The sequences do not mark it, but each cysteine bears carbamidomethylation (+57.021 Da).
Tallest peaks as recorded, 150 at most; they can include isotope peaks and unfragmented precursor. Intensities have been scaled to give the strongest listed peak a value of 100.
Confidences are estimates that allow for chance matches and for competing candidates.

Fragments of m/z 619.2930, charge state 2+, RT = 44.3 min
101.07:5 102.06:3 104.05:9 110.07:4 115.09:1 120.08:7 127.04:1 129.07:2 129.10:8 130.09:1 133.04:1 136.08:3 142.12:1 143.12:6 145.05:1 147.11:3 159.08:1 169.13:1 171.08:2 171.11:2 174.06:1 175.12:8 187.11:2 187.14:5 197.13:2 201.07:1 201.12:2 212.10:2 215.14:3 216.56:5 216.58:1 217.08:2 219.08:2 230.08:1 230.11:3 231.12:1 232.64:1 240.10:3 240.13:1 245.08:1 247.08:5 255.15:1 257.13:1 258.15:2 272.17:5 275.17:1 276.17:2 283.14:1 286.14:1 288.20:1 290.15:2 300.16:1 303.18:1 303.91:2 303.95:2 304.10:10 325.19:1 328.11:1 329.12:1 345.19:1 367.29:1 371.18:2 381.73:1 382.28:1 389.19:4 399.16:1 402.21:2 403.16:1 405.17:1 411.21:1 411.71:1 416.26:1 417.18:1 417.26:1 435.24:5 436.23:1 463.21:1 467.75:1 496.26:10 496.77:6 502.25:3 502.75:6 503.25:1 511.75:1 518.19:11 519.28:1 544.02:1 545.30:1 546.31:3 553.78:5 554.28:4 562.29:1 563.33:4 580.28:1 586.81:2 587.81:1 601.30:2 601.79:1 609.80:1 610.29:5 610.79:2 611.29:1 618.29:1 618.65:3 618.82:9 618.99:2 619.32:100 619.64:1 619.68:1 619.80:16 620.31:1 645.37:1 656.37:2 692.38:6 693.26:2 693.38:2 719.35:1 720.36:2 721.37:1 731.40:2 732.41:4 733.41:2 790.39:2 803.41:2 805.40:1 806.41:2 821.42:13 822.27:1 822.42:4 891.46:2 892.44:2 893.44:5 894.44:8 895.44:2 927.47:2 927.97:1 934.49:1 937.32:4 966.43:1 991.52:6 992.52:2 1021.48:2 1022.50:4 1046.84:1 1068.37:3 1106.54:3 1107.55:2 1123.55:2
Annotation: 821.42 y6, 304.10 b3, 496.26 y8++, 104.05 imm M, 175.12 y1, 991.52 y8, 692.38 y5, 496.77 y8++ iso1, 553.78 y9++, 435.24 y3, 272.17 y2, 247.08 b2, 610.29 prec-H2O++, 389.19 a4, 563.33 y4, 822.42 y6 iso1, 554.28 y9++ iso1, 136.08 imm Y, 1106.54 y9, 102.06 imm E, 546.31 y4-NH3, 992.52 y8 iso1, 610.79 prec-H2O++ iso1, 803.41 y6-H2O, 1107.55 y9 iso1, 219.08 a2, 402.21 y6-H2O++, 693.38 y5 iso1, 255.15 y2-NH3, 467.75 y7++, 411.21 y6++, 417.18 b4, 286.14 DGI internal, 300.16 GIE internal, 611.29 prec-H2O++ iso2, 966.43 b8
Top hit: MDGIEEKYPR (0.90)
Mods: none; Elemental formula: C53H84N14O18S; Calculated monoisotopic mass: 1236.5809 Da; Cleavages seen: 9 of 9; From protein: FAS-associated death domain protein (Fadd, Q61160); Precursor neutral mass: 1236.571 Da

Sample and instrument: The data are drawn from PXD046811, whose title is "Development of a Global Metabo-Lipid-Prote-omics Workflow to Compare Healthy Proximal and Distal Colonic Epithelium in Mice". Species: Mus musculus. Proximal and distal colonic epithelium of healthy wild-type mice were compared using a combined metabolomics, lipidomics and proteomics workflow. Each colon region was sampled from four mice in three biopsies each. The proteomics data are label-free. Recorded for this sample: genotype: wild type; health: healthy. The digest was prepared with trypsin. Instrument: Q Exactive HF-X (fragmentation by HCD).